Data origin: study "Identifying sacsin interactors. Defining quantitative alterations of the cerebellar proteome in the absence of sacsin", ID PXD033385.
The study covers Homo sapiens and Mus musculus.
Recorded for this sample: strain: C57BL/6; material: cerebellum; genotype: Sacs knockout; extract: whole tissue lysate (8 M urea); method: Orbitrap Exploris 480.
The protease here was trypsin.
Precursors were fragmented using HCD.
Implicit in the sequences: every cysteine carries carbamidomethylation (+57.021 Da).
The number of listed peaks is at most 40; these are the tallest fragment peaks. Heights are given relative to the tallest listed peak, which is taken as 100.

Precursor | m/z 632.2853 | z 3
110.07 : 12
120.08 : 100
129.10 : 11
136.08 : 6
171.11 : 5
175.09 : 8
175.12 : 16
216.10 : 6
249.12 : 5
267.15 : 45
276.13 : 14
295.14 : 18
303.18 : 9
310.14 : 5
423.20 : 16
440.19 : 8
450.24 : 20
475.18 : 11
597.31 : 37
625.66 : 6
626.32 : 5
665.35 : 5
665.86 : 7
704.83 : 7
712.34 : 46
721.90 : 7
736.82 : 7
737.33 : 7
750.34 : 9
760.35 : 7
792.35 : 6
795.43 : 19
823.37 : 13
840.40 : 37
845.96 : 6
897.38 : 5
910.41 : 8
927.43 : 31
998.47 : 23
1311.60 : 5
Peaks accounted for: 175.12 [y1]; 303.18 [y2]; 450.24 [y3]; 597.31 [y4]; 712.34 [y5]; 840.40 [y6]; 927.43 [y7]; 998.47 [y8]; 736.82 [y12++]; 295.14 [b2]; 423.20 [b3]; 750.34 [b6]; 897.38 [b7]; 823.37 [y6-NH3]; 910.41 [y7-NH3]; 1311.60 [y11-CH4SO]; 704.83 [y12-CH4SO++]; 267.15 [a2]; 216.10 [int(SQ)]; 276.13 [int(FQ)]; 475.18 [int(PTEM(ox))]; 120.08 [immonium F]
Putative peptide: FFQPTEM(ox)ASQDFFQR (99%)
Monoisotopic mass: 1893.8356 Da | Cleavages seen: 11 of 14 | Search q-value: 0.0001 | Neutral mass: 1893.834 Da